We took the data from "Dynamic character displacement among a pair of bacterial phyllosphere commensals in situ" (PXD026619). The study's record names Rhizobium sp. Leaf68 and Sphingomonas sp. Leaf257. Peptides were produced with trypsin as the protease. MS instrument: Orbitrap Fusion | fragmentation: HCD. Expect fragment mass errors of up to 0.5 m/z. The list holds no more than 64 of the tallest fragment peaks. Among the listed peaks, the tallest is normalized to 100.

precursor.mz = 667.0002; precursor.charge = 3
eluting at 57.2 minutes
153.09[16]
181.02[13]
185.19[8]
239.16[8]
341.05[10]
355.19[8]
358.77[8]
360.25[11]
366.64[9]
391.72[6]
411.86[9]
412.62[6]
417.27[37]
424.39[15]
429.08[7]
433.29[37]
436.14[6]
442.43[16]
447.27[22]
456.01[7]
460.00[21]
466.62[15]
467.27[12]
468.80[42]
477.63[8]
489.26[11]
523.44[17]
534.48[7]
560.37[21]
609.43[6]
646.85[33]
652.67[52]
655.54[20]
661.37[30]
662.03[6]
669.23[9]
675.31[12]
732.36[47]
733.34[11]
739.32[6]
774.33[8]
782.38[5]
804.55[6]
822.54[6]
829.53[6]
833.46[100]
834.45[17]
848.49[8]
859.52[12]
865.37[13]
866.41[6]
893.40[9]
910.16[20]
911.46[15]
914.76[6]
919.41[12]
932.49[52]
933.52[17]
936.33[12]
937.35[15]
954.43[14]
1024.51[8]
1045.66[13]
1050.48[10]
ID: [Carbamyl]-HTGNSELTAIVTGDAEKGR (confidence 75%)
Labelled peaks:
153.09[16] [a(1)]
181.02[13] [b(1)]
185.19[8] [n/a]
239.16[8] [n/a]
341.05[10] [n/a]
355.19[8] [n/a]
358.77[8] [n/a]
360.25[11] [y(3)]
366.64[9] [n/a]
391.72[6] [b(7)^2+]
411.86[9] [n/a]
412.62[6] [n/a]
417.27[37] [y(8)^2+]
424.39[15] [n/a]
429.08[7] [n/a]
433.29[37] [n/a]
436.14[6] [b(4)-17]
442.43[16] [b(8)^2+]
447.27[22] [n/a]
456.01[7] [n/a]
460.00[21] [n/a]
466.62[15] [y(9)^2+]
467.27[12] [n/a]
468.80[42] [b(9)-18^2+]
477.63[8] [b(9)^2+]
489.26[11] [y(4)]
523.44[17] [y(10)^2+]
534.48[7] [b(10)^2+]
560.37[21] [y(5)]
609.43[6] [y(12)^2+]
646.85[33] [n/a]
652.67[52] [n/a]
655.54[20] [n/a]
661.37[30] [parent-18^3+]
662.03[6] [n/a]
669.23[9] [b(6)]
675.31[12] [y(6)]
732.36[47] [y(7)]
733.34[11] [y(7) M+1]
739.32[6] [n/a]
774.33[8] [n/a]
782.38[5] [b(7)]
804.55[6] [n/a]
822.54[6] [n/a]
829.53[6] [n/a]
833.46[100] [y(8)]
834.45[17] [y(8) M+1]
848.49[8] [n/a]
859.52[12] [y(17)^2+]
865.37[13] [b(8)-18]
866.41[6] [n/a]
893.40[9] [n/a]
910.16[20] [y(18)^2+]
911.46[15] [n/a]
914.76[6] [n/a]
919.41[12] [n/a]
932.49[52] [y(9)]
933.52[17] [y(9) M+1]
936.33[12] [n/a]
937.35[15] [n/a]
954.43[14] [b(9)]
1024.51[8] [n/a]
1045.66[13] [y(10)]
1050.48[10] [b(10)-17]